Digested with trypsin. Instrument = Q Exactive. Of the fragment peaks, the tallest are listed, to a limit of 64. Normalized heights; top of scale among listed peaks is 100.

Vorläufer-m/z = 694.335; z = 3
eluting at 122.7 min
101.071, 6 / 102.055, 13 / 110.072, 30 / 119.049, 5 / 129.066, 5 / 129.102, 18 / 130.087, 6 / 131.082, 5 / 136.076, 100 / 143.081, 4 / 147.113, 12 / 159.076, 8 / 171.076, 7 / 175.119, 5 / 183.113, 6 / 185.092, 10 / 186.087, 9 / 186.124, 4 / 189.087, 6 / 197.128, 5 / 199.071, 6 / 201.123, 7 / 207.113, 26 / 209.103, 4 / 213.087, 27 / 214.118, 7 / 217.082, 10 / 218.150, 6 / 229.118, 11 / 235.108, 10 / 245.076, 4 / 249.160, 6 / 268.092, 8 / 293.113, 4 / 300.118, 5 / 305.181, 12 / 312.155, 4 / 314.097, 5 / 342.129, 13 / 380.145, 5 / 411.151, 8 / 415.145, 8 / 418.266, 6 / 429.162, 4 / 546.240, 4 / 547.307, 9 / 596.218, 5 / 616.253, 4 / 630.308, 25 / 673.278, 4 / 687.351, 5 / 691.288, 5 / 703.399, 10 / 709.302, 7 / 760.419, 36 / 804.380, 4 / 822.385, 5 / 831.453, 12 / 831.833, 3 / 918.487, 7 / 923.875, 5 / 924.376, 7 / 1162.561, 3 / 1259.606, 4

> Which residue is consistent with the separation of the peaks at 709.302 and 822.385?
The gap comes to 113.083. The residue that fits is leucine or isoleucine (L/I), residue mass 113.084.

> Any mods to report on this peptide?
No modifications to list.

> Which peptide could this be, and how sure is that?
IDTSEYLPDESAGGVELSAK
How sure: high, 99%
Other contenders: none found

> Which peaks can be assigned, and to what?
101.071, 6 int(AG-CO) / 102.055, 13 imm. E / 110.072, 30 n/a / 119.049, 5 n/a / 129.066, 5 int(AG) / 129.102, 18 y1-H2O / 130.087, 6 y1-NH3 / 131.082, 5 int(SA-CO) / 136.076, 100 imm. Y / 143.081, 4 n/a / 147.113, 12 y1 / 159.076, 8 int(SA) / 171.076, 7 int(TS-H2O) / 175.119, 5 n/a / 183.113, 6 n/a / 185.092, 10 int(PD-CO) / 186.087, 9 int(AGG) / 186.124, 4 n/a / 189.087, 6 int(TS) / 197.128, 5 n/a / 199.071, 6 int(DT-H2O) / 201.123, 7 a2 / 207.113, 26 n/a / 209.103, 4 n/a / 213.087, 27 int(PD) / 214.118, 7 int(GGV) / 217.082, 10 int(DT) / 218.150, 6 y2 / 229.118, 11 b2 / 235.108, 10 n/a / 245.076, 4 int(DE) / 249.160, 6 n/a / 268.092, 8 n/a / 293.113, 4 int(EY) / 300.118, 5 n/a / 305.181, 12 y3 / 312.155, 4 b3-H2O / 314.097, 5 n/a / 342.129, 13 int(PDE) / 380.145, 5 int(SEY) / 411.151, 8 n/a / 415.145, 8 n/a / 418.266, 6 y4 / 429.162, 4 int(PDES) / 546.240, 4 b5 / 547.307, 9 y5 / 596.218, 5 n/a / 616.253, 4 n/a / 630.308, 25 y13^2 / 673.278, 4 n/a / 687.351, 5 n/a / 691.288, 5 b6-H2O / 703.399, 10 y7 / 709.302, 7 b6 / 760.419, 36 y8 / 804.380, 4 b7-H2O / 822.385, 5 b7 / 831.453, 12 y9 / 831.833, 3 n/a / 918.487, 7 y10 / 923.875, 5 n/a / 924.376, 7 n/a / 1162.561, 3 y12 / 1259.606, 4 y13

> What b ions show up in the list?
b2, b5, b6 and b7.

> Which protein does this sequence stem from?
V-type proton ATPase subunit E (bma-vha-8, A0A1U7F175), residues 167 to 186.

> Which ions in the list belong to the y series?
y1, y2, y3, y4, y5, y7, y8, y9, y10, y12 and y13.

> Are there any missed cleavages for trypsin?
It has none.